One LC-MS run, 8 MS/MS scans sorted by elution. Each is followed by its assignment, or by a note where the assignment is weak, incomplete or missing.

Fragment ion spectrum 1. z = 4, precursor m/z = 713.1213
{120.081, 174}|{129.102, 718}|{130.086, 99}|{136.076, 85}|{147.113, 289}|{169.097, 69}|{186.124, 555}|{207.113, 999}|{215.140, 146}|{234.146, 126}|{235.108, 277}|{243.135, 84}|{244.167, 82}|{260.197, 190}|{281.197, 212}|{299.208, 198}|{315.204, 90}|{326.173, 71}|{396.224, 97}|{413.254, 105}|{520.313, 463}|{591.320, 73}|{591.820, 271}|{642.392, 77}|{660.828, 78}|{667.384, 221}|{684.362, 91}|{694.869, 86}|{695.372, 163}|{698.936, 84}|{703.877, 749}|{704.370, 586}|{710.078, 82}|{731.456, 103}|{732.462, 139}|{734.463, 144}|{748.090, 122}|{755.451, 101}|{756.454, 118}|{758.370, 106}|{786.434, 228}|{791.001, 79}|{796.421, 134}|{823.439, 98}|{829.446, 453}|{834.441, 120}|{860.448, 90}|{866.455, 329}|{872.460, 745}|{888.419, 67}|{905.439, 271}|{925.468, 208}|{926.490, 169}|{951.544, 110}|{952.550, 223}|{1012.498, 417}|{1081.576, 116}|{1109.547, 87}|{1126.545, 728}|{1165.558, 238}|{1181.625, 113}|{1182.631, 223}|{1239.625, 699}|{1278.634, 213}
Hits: {"SFEEDDSSEDKIALIAARPSLNKVSK": "90%"}
Theoretical neutral mass: 2848.4454 Da
Share of listed intensity explained: 32%
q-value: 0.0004
Fragment annotation: [(147.11, "y1 +K"), (234.15, "y2 +S"), (642.39, "y12^2+"), (698.94, "y13^2+ +L"), (734.46, "y14^2+ +A"), (791.00, "y15^2+ +I"), (748.09, "y21^3+"), (786.43, "y22^3+ +D"), (829.45, "y23^3+ +E"), (872.46, "y24^3+ +E"), (235.11, "b2 +SF"), (129.10, "y1-H2O"), (130.09, "y1-NH3"), (315.20, "y3-H2O"), (207.11, "a2"), (120.08, "Imm-F")]
Apparently also in the isolation window: GKLNSEEFPYLK [z=2] - b2 186.12, y2 260.20, b3 299.21, b4 413.25, y4 520.31, y5 667.38, b7 758.37, b8 905.44, y7 925.47, y8 1012.50, y9 1126.55, b10 1165.56, y10 1239.63

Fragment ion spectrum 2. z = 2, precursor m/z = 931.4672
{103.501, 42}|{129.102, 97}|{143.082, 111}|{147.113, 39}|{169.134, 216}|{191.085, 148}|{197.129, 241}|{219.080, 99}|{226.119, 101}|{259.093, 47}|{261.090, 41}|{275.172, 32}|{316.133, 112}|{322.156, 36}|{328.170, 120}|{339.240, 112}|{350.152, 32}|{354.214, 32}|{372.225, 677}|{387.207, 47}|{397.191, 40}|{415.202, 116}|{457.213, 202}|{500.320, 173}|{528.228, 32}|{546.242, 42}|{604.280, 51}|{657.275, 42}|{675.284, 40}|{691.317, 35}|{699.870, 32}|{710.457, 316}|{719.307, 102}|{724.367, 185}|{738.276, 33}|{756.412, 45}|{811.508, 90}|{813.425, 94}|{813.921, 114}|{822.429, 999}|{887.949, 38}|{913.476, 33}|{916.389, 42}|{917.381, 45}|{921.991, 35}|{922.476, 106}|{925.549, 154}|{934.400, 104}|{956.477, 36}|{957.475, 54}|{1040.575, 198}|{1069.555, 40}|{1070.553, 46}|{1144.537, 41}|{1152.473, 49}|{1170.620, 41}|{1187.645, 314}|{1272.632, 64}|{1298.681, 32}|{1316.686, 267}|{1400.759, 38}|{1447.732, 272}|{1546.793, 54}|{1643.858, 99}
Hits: {"SMPVMEFDNTPIKPQK": "99%"}
Theoretical neutral mass: 1860.9114 Da
Share of listed intensity explained: 85%
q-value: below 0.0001
Fragment annotation: [(147.11, "y1 +K"), (275.17, "y2 +Q"), (372.23, "y3 +P"), (500.32, "y4 +K"), (710.46, "y6 +PI"), (811.51, "y7 +T"), (925.55, "y8 +N"), (1040.58, "y9 +D"), (1187.65, "y10 +F"), (1316.69, "y11 +E"), (1447.73, "y12 +M"), (724.37, "y12^2+"), (1546.79, "y13 +V"), (1643.86, "y14 +P"), (822.43, "y14^2+"), (887.95, "y15^2+ +M"), (219.08, "b2 +SM"), (316.13, "b3 +P"), (415.20, "b4 +V"), (546.24, "b5 +M"), (675.28, "b6 +E"), (1152.47, "b10"), (129.10, "y1-H2O"), (354.21, "y3-H2O"), (1170.62, "y10-NH3"), (1298.68, "y11-H2O"), (813.43, "y14-H2O^2+"), (813.92, "y14-NH3^2+"), (397.19, "b4-H2O"), (528.23, "b5-H2O"), (657.28, "b6-H2O"), (191.09, "a2"), (387.21, "a4"), (169.13, "internal PV-CO"), (197.13, "internal PV"), (226.12, "internal PQ"), (261.09, "internal ME"), (328.17, "internal MPV"), (339.24, "internal PIK"), (457.21, "internal PVME"), (604.28, "internal PVMEF"), (719.31, "internal PVMEFD")]

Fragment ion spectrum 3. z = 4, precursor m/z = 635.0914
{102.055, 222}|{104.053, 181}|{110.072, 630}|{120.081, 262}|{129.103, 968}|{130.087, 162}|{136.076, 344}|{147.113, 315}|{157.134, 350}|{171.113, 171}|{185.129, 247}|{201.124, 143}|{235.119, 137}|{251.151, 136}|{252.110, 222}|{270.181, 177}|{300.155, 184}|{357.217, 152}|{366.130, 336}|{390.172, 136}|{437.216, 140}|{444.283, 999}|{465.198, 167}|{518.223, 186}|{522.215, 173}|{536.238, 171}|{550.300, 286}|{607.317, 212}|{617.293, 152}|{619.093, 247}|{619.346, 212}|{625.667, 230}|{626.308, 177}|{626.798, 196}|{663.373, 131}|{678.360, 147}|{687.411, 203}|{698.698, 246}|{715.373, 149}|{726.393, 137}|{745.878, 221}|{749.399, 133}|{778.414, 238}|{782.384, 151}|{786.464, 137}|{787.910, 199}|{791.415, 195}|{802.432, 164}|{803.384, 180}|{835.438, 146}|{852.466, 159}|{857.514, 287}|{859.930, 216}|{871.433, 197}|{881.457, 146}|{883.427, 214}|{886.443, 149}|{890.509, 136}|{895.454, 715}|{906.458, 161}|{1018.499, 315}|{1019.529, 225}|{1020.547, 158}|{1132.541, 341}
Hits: {"M(+15.99)EIKLFGKWDSETVAVKDPSLK": "90%"}
Theoretical neutral mass: 2536.3247 Da
Share of listed intensity explained: 36%
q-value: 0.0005
Fragment annotation: [(147.11, "y1 +K"), (444.28, "y4 +PSL"), (687.41, "y6 +KD"), (786.46, "y7 +V"), (857.51, "y8 +A"), (787.91, "y14^2+"), (390.17, "b3 +M(+15.99)EI"), (778.41, "b6 +KLF"), (835.44, "b7 +G"), (698.70, "b18^3+"), (129.10, "y1-H2O"), (130.09, "y1-NH3"), (782.38, "b13-H2O^2+"), (619.09, "parent-CH4SO^4+"), (270.18, "internal VAV"), (102.06, "Imm-E"), (104.05, "Imm-M"), (120.08, "Imm-F"), (619.35, "parent-CH4SO^4+ isotope")]

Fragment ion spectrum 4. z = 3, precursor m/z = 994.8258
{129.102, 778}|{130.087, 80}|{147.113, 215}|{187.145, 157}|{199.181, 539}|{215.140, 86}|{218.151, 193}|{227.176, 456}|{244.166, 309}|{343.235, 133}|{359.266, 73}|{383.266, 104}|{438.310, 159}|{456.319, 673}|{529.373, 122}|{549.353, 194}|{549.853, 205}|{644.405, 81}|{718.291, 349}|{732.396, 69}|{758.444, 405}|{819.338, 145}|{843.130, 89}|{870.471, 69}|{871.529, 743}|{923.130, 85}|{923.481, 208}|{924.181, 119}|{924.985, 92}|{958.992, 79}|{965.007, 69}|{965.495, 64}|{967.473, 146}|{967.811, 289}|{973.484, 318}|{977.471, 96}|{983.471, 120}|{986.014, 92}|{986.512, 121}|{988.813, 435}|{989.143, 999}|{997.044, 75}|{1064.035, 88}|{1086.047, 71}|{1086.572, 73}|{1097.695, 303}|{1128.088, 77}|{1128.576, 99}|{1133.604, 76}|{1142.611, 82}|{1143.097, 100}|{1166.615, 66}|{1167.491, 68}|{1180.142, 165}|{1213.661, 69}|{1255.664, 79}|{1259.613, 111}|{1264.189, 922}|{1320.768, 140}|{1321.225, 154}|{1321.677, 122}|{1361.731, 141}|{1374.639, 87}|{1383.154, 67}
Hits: {"QSHLM(+15.99)DKYDSPEYLNEIRSEIAEAK": "60%", "none of these": "40%"}
Fragment annotation: [(147.11, "y1 +K"), (218.15, "y2 +A"), (924.99, "y16^2+"), (1064.04, "y18^2+ +YD"), (1128.09, "y19^2+ +K"), (1383.15, "b23^2+"), (129.10, "y1-H2O"), (130.09, "y1-NH3"), (1128.58, "y10-NH3"), (973.48, "y17-H2O^2+"), (1374.64, "b23-NH3^2+"), (988.81, "parent-H2O^3+"), (989.14, "parent-NH3^3+")]

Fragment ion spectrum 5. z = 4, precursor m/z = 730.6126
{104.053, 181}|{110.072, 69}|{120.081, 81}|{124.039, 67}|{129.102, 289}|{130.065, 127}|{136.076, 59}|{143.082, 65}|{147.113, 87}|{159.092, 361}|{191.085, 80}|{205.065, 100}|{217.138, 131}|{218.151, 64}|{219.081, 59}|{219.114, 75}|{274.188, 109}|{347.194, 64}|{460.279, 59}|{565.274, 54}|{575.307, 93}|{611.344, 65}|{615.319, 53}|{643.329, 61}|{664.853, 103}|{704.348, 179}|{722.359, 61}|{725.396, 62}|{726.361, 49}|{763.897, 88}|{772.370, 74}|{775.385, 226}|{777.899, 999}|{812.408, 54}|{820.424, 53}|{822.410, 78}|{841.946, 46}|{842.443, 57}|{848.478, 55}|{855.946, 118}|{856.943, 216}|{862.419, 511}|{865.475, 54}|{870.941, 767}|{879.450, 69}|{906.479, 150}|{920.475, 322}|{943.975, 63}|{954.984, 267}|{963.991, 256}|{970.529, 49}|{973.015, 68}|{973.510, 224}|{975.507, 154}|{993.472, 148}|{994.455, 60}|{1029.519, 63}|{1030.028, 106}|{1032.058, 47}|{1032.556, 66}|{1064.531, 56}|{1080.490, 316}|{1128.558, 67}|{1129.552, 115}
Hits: {"GSSGSTRPLRTEVPEWVSMSAEDIEAK": "99%"}
Theoretical neutral mass: 2918.4080 Da
Share of listed intensity explained: 62%
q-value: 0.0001
Fragment annotation: [(147.11, "y1 +K"), (218.15, "y2 +A"), (347.19, "y3 +E"), (460.28, "y4 +I"), (575.31, "y5 +D"), (704.35, "y6 +E"), (775.39, "y7 +A"), (862.42, "y8 +S"), (1080.49, "y10 +SM"), (615.32, "b12^2+"), (664.85, "b13^2+ +V"), (777.90, "b15^2+ +PE"), (870.94, "b16^2+ +W"), (920.48, "b17^2+ +V"), (963.99, "b18^2+ +S"), (1029.52, "b19^2+ +M"), (129.10, "y1-H2O"), (954.98, "b18-H2O^2+"), (726.36, "parent-NH3^4+"), (191.09, "internal SM-CO"), (219.08, "internal SM"), (104.05, "Imm-M"), (159.09, "Imm-W"), (1030.03, "b19^2+ isotope")]

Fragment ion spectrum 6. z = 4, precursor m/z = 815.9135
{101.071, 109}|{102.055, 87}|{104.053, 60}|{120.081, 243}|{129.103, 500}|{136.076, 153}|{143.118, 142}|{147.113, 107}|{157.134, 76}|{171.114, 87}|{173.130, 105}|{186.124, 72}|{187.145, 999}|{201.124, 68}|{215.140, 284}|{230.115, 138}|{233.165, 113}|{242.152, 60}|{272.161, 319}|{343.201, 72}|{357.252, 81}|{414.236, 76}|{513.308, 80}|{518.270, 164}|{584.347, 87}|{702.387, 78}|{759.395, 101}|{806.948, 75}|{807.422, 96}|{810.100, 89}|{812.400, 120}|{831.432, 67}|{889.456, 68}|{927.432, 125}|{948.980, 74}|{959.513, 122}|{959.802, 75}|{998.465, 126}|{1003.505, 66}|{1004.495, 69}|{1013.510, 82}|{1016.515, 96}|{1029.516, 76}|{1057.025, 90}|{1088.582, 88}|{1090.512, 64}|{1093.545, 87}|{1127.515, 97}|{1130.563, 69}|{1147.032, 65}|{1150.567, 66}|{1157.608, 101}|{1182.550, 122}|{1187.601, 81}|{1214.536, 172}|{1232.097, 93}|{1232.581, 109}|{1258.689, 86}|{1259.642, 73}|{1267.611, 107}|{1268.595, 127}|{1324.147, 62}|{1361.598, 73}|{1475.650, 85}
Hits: {"TLGITQLAVAINKM(+15.99)DTVNFSEADYNEMKK": "99%"}
Theoretical neutral mass: 3259.6105 Da
Share of listed intensity explained: 63%
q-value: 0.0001
Fragment annotation: [(147.11, "y1 +K"), (812.40, "y6"), (927.43, "y7 +D"), (998.47, "y8 +A"), (1127.52, "y9 +E"), (1214.54, "y10 +S"), (1361.60, "y11 +F"), (1475.65, "y12 +N"), (1147.03, "y19^2+"), (1182.55, "y20^2+ +A"), (1267.61, "y22^2+ +AV"), (1324.15, "y23^2+ +L"), (215.14, "b2 +TL"), (272.16, "b3 +G"), (129.10, "y1-H2O"), (518.27, "y4-NH3"), (187.15, "a2"), (143.12, "internal LG-CO"), (171.11, "internal LG"), (173.13, "internal TV-CO"), (201.12, "internal TV"), (230.12, "internal TQ"), (242.15, "internal QL"), (343.20, "internal ITQ"), (414.24, "internal TQLA"), (101.07, "Imm-Q"), (102.06, "Imm-E"), (104.05, "Imm-M"), (120.08, "Imm-F"), (136.08, "Imm-Y")]

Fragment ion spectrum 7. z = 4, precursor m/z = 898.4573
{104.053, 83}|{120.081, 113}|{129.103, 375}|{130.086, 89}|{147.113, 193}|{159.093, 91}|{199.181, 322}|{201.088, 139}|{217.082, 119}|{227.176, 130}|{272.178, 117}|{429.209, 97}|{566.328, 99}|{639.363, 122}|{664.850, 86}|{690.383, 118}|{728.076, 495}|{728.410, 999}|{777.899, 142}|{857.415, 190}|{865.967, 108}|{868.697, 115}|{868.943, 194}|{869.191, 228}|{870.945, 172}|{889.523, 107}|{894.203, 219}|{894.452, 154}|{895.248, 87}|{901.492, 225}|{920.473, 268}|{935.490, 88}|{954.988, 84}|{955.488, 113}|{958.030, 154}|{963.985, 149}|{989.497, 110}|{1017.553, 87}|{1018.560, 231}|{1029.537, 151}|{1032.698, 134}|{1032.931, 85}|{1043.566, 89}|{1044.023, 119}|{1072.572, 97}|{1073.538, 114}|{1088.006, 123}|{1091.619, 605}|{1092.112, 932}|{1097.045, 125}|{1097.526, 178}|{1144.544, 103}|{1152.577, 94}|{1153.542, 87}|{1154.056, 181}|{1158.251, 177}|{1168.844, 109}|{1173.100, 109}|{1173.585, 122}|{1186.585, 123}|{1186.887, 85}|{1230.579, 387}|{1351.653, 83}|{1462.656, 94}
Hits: {"GSSGSTRPLRTEVPEWVSMSAEDIEAKIVEMAK": "90%"}
Theoretical neutral mass: 3589.7756 Da
Share of listed intensity explained: 29%
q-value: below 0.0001
Fragment annotation: [(147.11, "y1 +K"), (690.38, "y6"), (889.52, "y8 +AK"), (1018.56, "y9 +E"), (566.33, "y10^2+ +I"), (1072.57, "y28^3+"), (664.85, "b13^2+"), (777.90, "b15^2+ +PE"), (870.95, "b16^2+ +W"), (920.47, "b17^2+ +V"), (963.99, "b18^2+ +S"), (1230.58, "b23^2+"), (1351.65, "b25^2+ +IE"), (129.10, "y1-H2O"), (130.09, "y1-NH3"), (954.99, "b18-H2O^2+"), (955.49, "b18-NH3^2+"), (894.20, "parent-NH3^4+"), (104.05, "Imm-M"), (159.09, "Imm-W"), (894.45, "parent-NH3^4+ isotope")]

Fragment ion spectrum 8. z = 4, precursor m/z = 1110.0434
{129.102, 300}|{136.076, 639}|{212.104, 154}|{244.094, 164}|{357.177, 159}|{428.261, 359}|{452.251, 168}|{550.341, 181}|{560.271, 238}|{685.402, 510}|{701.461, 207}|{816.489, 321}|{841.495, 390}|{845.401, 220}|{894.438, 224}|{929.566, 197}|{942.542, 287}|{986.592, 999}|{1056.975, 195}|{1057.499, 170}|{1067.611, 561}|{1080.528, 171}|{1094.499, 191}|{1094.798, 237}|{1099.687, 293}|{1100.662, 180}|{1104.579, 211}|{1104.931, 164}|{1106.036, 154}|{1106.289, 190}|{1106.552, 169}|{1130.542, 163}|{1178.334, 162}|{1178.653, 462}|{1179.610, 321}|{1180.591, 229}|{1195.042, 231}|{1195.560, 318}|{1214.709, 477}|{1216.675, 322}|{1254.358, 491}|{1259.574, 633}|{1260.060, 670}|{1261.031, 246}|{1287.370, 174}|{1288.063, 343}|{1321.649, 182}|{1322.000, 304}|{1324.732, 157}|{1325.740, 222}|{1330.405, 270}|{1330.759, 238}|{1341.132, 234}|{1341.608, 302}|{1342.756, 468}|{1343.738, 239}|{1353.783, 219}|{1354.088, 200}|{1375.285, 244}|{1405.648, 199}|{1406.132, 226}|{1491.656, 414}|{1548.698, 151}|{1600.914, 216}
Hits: {"ASAMDPSHVALVSM(+15.99)EMPKDVFEEYEGDIQDIGIDLEALKK": "50%", "ASAMDPSHVALVSMEM(+15.99)PKDVFEEYEGDIQDIGIDLEALKK": "40%"}
Positional isomers that this scan does not fully resolve.
Fragment annotation (first sequence): [(701.46, "y6"), (816.49, "y7 +D"), (929.57, "y8 +I"), (986.59, "y9 +G"), (1099.69, "y10 +I"), (550.34, "y10^2+"), (1214.71, "y11 +D"), (1342.76, "y12 +Q"), (1080.53, "b11"), (1179.61, "b12 +V"), (1056.98, "b20^2+"), (1130.54, "b21^2+ +F"), (1195.04, "b22^2+ +E"), (1259.57, "b23^2+ +E"), (1341.13, "b24^2+ +Y"), (1405.65, "b25^2+ +E"), (1491.66, "b27^2+ +GD"), (129.10, "y1-H2O"), (1324.73, "y12-H2O"), (1325.74, "y12-NH3"), (212.10, "b3-H2O"), (357.18, "internal DIQ"), (136.08, "Imm-Y")]

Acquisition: Species listed for the study: Nitratidesulfovibrio vulgaris str. Hildenborough and Methanococcus maripaludis S2. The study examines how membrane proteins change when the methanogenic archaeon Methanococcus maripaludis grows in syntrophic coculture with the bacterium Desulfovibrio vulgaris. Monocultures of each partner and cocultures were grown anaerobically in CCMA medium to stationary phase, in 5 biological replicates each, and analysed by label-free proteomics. Experimental condition: treatment: monoculture; material: whole cells; medium: CCMA medium, anaerobic, 37 °C; time: stationary phase. Enzymatic digestion was performed using trypsin. Peptides were fragmented with HCD and the spectra were recorded on Orbitrap Exploris 480.